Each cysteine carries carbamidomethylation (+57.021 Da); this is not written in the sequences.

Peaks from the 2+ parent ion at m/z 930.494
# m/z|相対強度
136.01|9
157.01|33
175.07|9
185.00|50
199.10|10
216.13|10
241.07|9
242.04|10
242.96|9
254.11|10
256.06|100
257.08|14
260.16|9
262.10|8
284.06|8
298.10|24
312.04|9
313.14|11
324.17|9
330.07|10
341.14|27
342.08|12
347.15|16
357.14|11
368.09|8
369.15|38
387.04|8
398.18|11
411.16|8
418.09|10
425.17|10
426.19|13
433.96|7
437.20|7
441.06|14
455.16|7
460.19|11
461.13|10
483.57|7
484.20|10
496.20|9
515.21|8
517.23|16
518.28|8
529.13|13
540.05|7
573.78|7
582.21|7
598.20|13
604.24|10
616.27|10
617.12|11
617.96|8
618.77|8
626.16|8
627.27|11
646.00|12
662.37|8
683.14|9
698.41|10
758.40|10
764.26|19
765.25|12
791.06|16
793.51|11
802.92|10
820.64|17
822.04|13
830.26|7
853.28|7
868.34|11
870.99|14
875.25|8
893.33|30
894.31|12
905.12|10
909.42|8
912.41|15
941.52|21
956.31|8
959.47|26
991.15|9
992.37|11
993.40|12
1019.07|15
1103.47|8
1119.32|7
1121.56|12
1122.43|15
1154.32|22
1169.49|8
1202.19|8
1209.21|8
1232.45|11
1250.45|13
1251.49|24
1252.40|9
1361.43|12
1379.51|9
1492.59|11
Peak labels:
260.16: y2 +KL
347.15: y3 +S
460.19: y4 +I
517.23: y5 +G
604.24: y6 +S
764.26: y7 +C
893.33: y8 +E
992.37: y9 +V
1121.56: y10 +E
1250.45: y11 +E
802.92: y14++ +LLQ
185.00: b2 +AI
256.06: b3 +A
369.15: b4 +L
868.34: b8
242.04: y2-H2O
330.07: y3-NH3
875.25: y8-H2O
1103.47: y10-H2O
1232.45: y11-H2O
157.01: a2
341.14: a4
582.21: a6
765.25: y7 M+1
894.31: y8 M+1
Likeliest peptide: AIALLQEEVECSGISKL, probability 0.99
Mods: only the fixed ones
Chemical formula: C80H138N20O28S
Theoretical neutral mass: 1858.9710 Da
Explained intensity: 38%
Bond coverage: 13 of 16
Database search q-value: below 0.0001
Source protein: 2-amino-4-hydroxy-6-hydroxymethyldihydropteridine diphosphokinase (Tery_0688, Q118E9)
Residues: 155-171
Species: Trichodesmium erythraeum
Measured neutral mass: 1858.973 Da
Residues whose order the peaks leave open: A1-I2, L5-Q6, K16-L17

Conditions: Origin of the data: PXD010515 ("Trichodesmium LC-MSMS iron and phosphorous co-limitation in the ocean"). The analysed material came from Trichodesmium erythraeum IMS101. The sample: strain: IMS101. Enzyme: trypsin. Spectra from Orbitrap Fusion. Expect fragment mass errors of up to 0.5 m/z.